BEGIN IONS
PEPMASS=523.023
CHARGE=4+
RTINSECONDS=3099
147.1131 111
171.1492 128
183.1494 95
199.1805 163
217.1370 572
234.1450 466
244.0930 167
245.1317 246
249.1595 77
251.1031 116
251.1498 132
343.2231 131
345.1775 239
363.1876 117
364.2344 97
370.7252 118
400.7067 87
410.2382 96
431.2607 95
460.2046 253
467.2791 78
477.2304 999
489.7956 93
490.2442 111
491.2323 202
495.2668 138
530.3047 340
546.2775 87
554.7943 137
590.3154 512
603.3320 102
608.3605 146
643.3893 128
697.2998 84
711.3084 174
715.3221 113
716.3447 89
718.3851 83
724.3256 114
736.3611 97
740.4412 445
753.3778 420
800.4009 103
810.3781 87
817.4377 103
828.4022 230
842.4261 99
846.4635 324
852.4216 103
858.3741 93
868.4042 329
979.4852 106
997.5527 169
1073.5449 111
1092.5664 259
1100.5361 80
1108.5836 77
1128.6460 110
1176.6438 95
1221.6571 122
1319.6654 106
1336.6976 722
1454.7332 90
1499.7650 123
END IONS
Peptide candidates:
1. MILHLKDEQLDYLNESK [99%]
Elemental formula: C92H149N23O30S | Calculated monoisotopic mass: 2088.0561 Da | Explained intensity: 52% | Protein: Histidine kinase/HSP90-like ATPase domain-containing protein (SMACR_04445, A0A8S8ZWW4) | Precursor neutral mass: 2088.063 Da | Residues the ladder does not order: M1-I2, L3-L5, K6-Q9
Assignments: 147.1131: y1, 217.1370: a2, 234.1450: y2, 244.0930: NE internal, 245.1317: b2, 251.1498: LH internal, 345.1775: y3-18, 363.1876: y3, 364.2344: ILH internal, 460.2046: y4-17, 477.2304: y4, 546.2775: b9-17^2, 554.7943: b9^2, 590.3154: y5, 608.3605: b5, 753.3778: y6, 868.4042: y7, 1108.5836: b9, 1221.6571: b10, 1319.6654: b11-17, 1336.6976: b11, 1499.7650: b12
Likely interfering peptide: EQDRWLPIANVAR (3+), giving 530.3047: y5, 643.3893: y6, 740.4412: y7, 828.4022: b6

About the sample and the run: The material is from Sordaria macrospora. Proteins were digested with trypsin.